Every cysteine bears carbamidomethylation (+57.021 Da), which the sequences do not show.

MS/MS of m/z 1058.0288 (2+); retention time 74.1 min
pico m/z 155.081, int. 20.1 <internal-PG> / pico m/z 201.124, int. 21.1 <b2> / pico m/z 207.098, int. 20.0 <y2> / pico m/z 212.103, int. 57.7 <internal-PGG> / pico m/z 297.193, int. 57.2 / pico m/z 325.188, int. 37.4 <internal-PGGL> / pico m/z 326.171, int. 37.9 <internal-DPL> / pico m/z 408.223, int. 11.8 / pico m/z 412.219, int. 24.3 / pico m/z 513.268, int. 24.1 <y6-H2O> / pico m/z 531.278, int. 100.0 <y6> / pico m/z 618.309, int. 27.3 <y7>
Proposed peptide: VTASDPLDALGSEGALSPGGLTS
Match probability: 60%
Lower-ranked matches: none close
Observed mass: 2114.043 Da

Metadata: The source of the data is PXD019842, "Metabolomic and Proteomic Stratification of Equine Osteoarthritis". Sampled organism(s): Equus caballus. Sample details: material: synovial fluid; extract: ProteoMiner depleted. The digestion used trypsin. Instrument | Q Exactive.